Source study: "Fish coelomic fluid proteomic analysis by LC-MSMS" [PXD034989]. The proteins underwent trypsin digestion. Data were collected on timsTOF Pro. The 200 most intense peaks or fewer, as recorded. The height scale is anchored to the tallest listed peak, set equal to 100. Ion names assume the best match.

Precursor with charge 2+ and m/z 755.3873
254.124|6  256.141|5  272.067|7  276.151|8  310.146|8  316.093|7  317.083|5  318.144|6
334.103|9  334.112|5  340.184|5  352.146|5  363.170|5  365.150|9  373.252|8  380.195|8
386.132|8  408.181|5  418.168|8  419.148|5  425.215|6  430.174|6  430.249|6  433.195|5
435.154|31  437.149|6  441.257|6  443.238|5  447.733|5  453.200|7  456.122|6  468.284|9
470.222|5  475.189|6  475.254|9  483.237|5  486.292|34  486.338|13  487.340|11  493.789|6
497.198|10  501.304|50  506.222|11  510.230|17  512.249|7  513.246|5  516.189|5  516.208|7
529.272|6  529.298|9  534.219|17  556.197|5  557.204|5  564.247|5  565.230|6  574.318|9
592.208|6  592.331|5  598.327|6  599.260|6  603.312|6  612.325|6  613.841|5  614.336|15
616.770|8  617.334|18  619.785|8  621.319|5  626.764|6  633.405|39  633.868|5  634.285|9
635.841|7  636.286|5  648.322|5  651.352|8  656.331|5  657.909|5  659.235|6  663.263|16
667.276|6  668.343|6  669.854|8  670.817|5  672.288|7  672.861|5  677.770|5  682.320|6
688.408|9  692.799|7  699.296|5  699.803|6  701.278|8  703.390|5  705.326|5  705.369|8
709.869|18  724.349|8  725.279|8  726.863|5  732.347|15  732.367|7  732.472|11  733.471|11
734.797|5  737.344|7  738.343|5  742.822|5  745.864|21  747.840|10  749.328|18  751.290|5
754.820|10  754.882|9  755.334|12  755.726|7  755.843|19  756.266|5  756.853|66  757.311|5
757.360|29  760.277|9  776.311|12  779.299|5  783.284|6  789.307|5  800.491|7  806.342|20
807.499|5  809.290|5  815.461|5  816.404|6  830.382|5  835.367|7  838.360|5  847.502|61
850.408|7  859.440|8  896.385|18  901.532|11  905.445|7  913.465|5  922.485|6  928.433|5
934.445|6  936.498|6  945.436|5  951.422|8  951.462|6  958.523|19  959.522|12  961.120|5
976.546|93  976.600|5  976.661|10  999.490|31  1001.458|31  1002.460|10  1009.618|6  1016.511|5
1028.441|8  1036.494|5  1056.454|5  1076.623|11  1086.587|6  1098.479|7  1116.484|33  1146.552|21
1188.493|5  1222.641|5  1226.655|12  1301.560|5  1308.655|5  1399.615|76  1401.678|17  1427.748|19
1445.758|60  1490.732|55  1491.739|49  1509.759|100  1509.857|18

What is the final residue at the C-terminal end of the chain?
Arginine (R)

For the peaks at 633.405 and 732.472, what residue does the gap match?
A residue mass of 99.068, that of valine (V), matches the observed gap of 99.067.

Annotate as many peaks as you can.
ion	m/z
y3	373.252
y4	486.338
y5	633.405
y6	732.472
y7	847.502
y8	976.546
y10	1222.641
b4	435.154
b5	534.219
b6	663.263
y8-H2O	958.523
y9-H2O++	529.298
y10-NH3++	603.312
b5-CH4SO	470.222
b5-H2O	516.208
b7-H2O	760.277
a5	506.222
precursor	1509.759
int(GEM[Oxidation]-H2O)	316.093
int(GEM[Oxidation])	334.103
int(DVFI)	475.254
y6 M+1	733.471
y8-H2O M+1	959.522

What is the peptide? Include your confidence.
1. TGEM[Oxidation]VEDVFIVVR | 99%